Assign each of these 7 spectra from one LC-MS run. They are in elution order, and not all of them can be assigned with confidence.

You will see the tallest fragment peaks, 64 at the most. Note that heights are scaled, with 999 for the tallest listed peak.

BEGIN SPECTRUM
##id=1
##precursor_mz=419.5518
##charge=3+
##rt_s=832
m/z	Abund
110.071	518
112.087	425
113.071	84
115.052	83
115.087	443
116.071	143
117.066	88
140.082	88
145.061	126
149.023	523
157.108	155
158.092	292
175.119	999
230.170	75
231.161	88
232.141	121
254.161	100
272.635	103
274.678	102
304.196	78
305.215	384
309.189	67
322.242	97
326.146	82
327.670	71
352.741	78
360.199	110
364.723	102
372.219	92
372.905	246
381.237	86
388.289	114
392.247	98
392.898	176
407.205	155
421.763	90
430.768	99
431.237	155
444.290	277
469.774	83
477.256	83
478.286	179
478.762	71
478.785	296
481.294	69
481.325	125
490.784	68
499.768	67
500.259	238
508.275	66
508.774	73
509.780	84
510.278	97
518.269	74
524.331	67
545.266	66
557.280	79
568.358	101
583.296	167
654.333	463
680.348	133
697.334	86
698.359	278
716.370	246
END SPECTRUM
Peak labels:
175.12 y1 +R
232.14 y2 +G
360.20 y3 +Q
431.24 y4 +A
231.16 b1^2 +[TMTpro]-R
157.11 y1-H2O
158.09 y1-NH3
500.26 y5-H3PO4
698.36 y7-H3PO4
364.72 b4-H3PO4^2
112.09 immonium R-NH3
305.22 tag ion
First choice: [TMTpro]-RPTS[Phospho]AQGR
Reliability: 0.70
Close rivals: [TMTpro]-RPT[Phospho]SAQGR (0.25)

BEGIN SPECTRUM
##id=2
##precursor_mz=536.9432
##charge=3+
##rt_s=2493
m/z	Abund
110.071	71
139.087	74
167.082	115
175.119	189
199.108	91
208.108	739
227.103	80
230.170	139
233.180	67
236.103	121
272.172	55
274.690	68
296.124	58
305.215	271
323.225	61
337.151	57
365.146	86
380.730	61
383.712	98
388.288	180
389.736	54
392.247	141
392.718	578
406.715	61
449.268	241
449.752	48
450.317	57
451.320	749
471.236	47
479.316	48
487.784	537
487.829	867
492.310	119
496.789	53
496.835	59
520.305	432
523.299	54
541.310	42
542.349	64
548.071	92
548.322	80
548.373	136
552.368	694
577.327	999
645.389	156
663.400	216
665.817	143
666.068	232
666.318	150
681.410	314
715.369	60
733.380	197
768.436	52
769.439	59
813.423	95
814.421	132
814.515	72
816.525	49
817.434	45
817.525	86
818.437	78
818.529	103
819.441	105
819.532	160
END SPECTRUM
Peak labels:
451.32 y1 +K[TMTpro]
552.37 y2 +T
681.41 y3 +E
389.74 y4^2 +P
392.25 b1 +[TMTpro]-S
449.27 b2 +G
520.31 b3 +A
577.33 b4 +G
663.40 y3-H2O
380.73 y4-H2O^2
733.38 b6-H3PO4
492.31 a3
305.22 tag ion
First choice: [TMTpro]-SGAGSS[Phospho]PETK[TMTpro]
Reliability: 0.85
Close rivals: [TMTpro]-SGAGS[Phospho]SPETK[TMTpro] (0.10)
Matched intensity: 39%; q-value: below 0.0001

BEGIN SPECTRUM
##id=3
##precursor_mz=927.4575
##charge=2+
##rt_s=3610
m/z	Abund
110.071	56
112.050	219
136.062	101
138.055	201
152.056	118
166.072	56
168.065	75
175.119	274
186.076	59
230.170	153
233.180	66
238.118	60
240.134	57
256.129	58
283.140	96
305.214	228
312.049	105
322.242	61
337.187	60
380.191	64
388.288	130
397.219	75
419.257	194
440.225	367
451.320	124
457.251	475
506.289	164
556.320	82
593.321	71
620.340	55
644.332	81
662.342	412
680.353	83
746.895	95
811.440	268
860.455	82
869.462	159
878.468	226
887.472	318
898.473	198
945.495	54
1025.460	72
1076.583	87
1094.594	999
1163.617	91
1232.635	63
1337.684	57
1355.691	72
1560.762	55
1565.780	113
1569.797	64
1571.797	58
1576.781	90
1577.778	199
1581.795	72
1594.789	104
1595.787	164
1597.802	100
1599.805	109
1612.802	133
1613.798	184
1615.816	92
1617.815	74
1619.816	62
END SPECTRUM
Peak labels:
175.12 y1 +R
457.25 y4 +PGQ
556.32 y5 +V
811.44 y8 +PAS
898.47 y9 +S
1094.59 y11 +PV
419.26 b1 +[TMTpro]-N
506.29 b2 +S
593.32 b3 +S
440.23 y4-NH3
397.22 y8-H2O^2
1076.58 y11-H2O
1163.62 y12-H3PO4
1337.68 y14-H3PO4
662.34 b4-H3PO4
945.50 b7-H3PO4
1025.46 b7-H2O
878.47 parent-H3PO4^2
238.12 SPA-H2O internal
256.13 SPA internal
283.14 PGQ internal
305.21 tag ion
First choice: [TMTpro]-NSSS[Phospho]PVSPASVPGQR
Reliability: 0.99
Close rivals: none found
Matched intensity: 51%; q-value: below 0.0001

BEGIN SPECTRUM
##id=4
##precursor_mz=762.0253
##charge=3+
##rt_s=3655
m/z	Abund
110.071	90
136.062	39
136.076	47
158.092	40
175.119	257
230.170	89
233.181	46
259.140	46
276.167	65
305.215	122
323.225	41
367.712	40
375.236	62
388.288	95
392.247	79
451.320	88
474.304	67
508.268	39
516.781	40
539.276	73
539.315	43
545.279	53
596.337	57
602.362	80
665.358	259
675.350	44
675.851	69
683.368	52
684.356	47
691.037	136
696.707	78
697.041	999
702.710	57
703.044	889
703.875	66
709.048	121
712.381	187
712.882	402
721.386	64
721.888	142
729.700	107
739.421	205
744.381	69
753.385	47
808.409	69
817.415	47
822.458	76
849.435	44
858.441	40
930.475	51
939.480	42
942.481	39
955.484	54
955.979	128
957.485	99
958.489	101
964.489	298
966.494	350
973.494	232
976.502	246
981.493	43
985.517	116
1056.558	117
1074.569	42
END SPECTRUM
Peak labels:
175.12 y1 +R
276.17 y2 +T
375.24 y3 +V
474.30 y4 +V
602.36 y5 +Q
739.42 y6 +H
392.25 b1 +[TMTpro]-S
539.32 b2 +F
596.34 b3 +G
158.09 y1-NH3
259.14 y2-NH3
822.46 y7-H3PO4
985.52 y8-H3PO4
1056.56 y9-H3PO4
712.38 y12-H3PO4^2
665.36 b4-H3PO4
516.78 b7-H3PO4^2
110.07 immonium H
136.08 immonium Y
305.22 tag ion
First choice: [TMTpro]-SFGS[Phospho]PNRAYT[Phospho]HQVVTR
Reliability: 0.99
Close rivals: none found
Matched intensity: 26%

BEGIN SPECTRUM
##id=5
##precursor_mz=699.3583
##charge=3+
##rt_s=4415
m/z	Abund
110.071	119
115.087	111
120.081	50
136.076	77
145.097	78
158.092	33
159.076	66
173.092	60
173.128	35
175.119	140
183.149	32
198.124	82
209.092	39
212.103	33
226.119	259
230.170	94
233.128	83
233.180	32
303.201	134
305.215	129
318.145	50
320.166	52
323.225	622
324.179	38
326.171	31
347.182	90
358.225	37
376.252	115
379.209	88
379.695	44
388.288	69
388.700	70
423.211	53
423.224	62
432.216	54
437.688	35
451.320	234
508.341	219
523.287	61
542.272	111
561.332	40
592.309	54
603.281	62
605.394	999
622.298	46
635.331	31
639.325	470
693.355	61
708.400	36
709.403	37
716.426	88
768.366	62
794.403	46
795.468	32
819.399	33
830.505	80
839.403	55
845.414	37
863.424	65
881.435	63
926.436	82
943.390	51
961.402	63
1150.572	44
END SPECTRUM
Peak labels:
451.32 y1 +K[TMTpro]
508.34 y2 +G
605.39 y3 +P
303.20 y3^2
830.51 y5 +PQ
376.25 b1 +[TMTpro]-A
523.29 b2 +M[Oxidation]
716.43 y4-NH3
592.31 b3-H3PO4
794.40 b5-H3PO4
881.44 b6-H3PO4
961.40 b6-H2O
693.36 parent-H2O^3
305.22 tag ion
First choice: [TMTpro]-AM[Oxidation]S[Phospho]TTSISSPQPGK[TMTpro]
Reliability: 0.75
Close rivals: [TMTpro]-AM[Oxidation]ST[Phospho]TSISSPQPGK[TMTpro] (0.20)

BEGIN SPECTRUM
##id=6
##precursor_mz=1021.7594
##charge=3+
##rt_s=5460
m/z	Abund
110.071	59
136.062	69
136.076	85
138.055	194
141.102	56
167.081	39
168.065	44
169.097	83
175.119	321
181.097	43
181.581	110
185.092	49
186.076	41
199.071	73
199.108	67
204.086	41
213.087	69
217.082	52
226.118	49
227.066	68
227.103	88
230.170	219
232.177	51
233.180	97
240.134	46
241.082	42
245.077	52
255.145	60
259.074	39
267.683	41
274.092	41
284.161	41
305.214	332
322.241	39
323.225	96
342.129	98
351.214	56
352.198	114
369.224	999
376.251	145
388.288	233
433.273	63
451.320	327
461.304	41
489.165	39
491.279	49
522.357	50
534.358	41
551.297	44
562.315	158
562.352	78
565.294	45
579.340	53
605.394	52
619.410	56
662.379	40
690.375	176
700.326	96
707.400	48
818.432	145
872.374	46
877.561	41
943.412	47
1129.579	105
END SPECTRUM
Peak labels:
175.12 y1 +R
369.22 y3 +PP
700.33 y6 +TDD
872.37 y8 +GD
943.41 y9 +A
376.25 b1 +[TMTpro]-A
433.27 b2 +G
562.32 b3 +E
690.38 b4 +Q
818.43 b5 +Q
255.15 y2-NH3
351.21 y3-H2O
352.20 y3-NH3
1129.58 b8-H3PO4
662.38 a4
342.13 PED internal
489.17 PEDM[Oxidation] internal
305.21 tag ion
First choice: [TMTpro]-AGEQQLS[Phospho]EPEDM[Oxidation]EM[Oxidation]EAGDTDDPPR
Reliability: 0.90
Close rivals: none found
Matched intensity: 48%; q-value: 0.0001

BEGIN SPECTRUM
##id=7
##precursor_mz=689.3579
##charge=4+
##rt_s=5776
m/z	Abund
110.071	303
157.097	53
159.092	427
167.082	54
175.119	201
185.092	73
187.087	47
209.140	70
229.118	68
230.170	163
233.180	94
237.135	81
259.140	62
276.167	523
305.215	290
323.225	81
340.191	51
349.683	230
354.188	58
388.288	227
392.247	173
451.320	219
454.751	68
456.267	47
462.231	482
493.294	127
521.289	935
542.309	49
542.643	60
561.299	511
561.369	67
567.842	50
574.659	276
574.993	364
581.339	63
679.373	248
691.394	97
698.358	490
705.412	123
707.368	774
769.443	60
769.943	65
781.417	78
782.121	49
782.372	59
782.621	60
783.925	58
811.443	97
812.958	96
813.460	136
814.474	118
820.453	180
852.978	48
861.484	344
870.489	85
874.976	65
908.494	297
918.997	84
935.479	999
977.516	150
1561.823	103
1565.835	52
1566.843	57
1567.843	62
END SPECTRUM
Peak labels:
175.12 y1 +R
276.17 y2 +T
462.23 y4 +GE
561.30 y5 +V
698.36 y6 +H
349.68 y6^2
811.44 y7 +L
908.49 y8 +P
454.75 y8^2
392.25 b1 +[TMTpro]-S
521.29 b2 +E
707.37 b3 +W
820.45 b4 +L
935.48 b5 +D
259.14 y2-NH3
977.52 y9-H3PO4
705.41 y10-H3PO4^2
769.44 y11-H3PO4^2
812.96 y12-H3PO4^2
861.48 y13-H3PO4^2
919.00 y14-H3PO4^2
874.98 b10-H3PO4^2
493.29 a2
679.37 a3
157.10 VG internal
167.08 PS-H2O internal
185.09 PS internal
209.14 HV-CO internal
229.12 LD internal
237.14 HV internal
561.37 QK[TMTpro] internal
110.07 immonium H
159.09 immonium W
305.22 tag ion
769.94 y11-H3PO4^2 iso1
813.46 y12-H3PO4^2 iso1
First choice: [TMTpro]-SEWLDPSQK[TMTpro]S[Phospho]PLHVGETR
Reliability: 0.99
Close rivals: none found
Matched intensity: 76%

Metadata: The sample was taken from Homo sapiens. Experimental condition: material: cortical organoids. The digesting enzyme was trypsin. Instrument and fragmentation method: Orbitrap Fusion Lumos, HCD.